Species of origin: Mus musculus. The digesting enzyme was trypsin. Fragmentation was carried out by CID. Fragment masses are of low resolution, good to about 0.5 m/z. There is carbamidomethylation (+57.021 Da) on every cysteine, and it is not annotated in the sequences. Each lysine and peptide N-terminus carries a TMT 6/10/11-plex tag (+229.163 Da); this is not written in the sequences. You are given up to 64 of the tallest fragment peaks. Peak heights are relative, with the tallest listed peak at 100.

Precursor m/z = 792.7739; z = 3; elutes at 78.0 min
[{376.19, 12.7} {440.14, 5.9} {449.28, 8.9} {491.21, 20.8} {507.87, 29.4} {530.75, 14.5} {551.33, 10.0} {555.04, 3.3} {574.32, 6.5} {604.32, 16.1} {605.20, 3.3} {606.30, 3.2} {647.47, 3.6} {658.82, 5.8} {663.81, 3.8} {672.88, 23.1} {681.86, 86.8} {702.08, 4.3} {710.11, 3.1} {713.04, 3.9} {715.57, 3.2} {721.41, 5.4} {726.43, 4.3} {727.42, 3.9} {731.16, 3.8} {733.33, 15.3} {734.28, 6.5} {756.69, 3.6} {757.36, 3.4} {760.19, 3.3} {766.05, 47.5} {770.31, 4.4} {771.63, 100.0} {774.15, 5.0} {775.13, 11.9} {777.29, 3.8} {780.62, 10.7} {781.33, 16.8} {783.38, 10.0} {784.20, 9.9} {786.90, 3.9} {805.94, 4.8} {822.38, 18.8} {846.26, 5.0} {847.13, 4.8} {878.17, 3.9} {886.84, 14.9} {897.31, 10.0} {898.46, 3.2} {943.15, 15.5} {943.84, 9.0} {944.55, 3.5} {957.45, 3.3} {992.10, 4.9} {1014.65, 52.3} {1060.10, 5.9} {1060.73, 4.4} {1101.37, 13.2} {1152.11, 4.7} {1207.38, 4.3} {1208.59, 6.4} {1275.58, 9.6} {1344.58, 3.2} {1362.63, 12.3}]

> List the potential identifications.
EPVQTLYSQSPALELDK
Estimated probability: 0.99

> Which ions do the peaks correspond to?
ion	m/z
b10++	681.86
y7	1014.65
b12++	766.05
y7++	507.87
b10-H2O++	672.88
y2	491.21
b13++	822.38
y3	604.32
y4	733.33
b14++	886.84
b7++	530.75
y1	376.19
b10	1362.63
y8++	551.33
b6	897.31
b9	1275.58
b15++	943.84
b6++	449.28
b8++	574.32
y4 13C	734.28
y10++	658.82
b11-H2O++	721.41
y3 13C	605.20
b6 13C	898.46
b10-H2O	1344.58

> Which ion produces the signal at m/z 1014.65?
That peak, m/z 1014.65, is y7: the last 7 residues (PALELDK), charge 1+.